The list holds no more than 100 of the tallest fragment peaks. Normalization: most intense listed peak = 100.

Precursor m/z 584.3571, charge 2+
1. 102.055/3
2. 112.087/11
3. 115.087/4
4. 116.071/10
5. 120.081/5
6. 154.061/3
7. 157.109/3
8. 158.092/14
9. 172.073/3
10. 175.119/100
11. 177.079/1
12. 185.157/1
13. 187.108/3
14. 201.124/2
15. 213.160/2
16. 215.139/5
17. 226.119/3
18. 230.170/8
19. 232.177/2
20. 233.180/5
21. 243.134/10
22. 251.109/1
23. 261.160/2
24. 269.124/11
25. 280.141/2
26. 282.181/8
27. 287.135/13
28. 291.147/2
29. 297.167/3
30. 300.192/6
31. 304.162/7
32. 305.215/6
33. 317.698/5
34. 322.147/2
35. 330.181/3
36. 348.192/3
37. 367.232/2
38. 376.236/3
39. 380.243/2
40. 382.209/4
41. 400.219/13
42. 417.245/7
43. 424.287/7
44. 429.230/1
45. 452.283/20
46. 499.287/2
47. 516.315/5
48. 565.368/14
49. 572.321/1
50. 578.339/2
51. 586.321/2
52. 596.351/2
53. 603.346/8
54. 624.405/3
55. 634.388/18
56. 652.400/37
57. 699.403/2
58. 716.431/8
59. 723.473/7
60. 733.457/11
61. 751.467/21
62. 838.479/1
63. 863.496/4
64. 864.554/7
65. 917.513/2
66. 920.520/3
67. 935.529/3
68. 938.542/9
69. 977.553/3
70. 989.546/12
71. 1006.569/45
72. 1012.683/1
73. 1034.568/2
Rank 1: [TMTpro]-FLSVLER
Posterior probability: 0.99
Chemical formula: C48[13C]7H91N11[15N]2O14
Calculated monoisotopic mass: 1166.6984 Da
Mass error: +1.1 ppm
Intensity explained: 69%
Cleavages seen: 6 of 6
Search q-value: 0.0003
Protein: Epoxide hydrolase 1 (EPHX1, P07099)
Position in protein: 448-454
Protein's organism: Homo sapiens
Matched peaks:
y1	175.119
y2	304.162
y3	417.245
y4	516.315
y5	603.346
y6	716.431
b1	452.283
b2	565.368
b3	652.400
b4	751.467
b5	864.554
y1-H2O	157.109
y1-NH3	158.092
y2-NH3	287.135
y3-NH3	400.219
y4-NH3	499.287
y5-NH3	586.321
y6-NH3	699.403
b3-H2O	634.388
b4-H2O	733.457
a1	424.287
a3	624.405
a4	723.473
int. SV	187.108
int. LS	201.124
int. VL	213.160
int. LE-CO	215.139
int. LE	243.134
int. LSV-H2O	282.181
int. LSV	300.192
imm. E	102.055
imm. R-NH3	112.087
imm. F	120.081
intact tag	305.215

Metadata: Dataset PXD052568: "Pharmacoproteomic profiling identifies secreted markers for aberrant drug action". Taxon: Homo sapiens. Conditions of this sample: strain: HepaRG. Digestion: trypsin.